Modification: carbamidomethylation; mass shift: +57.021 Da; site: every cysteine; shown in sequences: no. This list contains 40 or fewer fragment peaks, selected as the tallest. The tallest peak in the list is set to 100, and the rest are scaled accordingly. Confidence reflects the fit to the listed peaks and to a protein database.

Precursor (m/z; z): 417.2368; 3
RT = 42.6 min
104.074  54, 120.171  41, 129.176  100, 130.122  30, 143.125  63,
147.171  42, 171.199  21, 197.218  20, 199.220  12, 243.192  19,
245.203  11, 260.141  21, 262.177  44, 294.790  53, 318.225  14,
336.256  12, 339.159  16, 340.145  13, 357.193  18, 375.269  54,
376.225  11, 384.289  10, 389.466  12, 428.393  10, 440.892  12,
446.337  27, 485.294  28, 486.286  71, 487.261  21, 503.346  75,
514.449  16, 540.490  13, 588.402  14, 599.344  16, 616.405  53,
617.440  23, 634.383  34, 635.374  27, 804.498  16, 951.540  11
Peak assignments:
b5-H2O	485.294
b6-NH3	599.344
Peptide matches: {"GLKFGLMQLDK": "60%", "another sequence or form": "40%"}
Neutral mass: 1248.689 Da

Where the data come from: Sample conditions: run type: standard. Precursors were fragmented using HCD. The peptides are synthetic standards.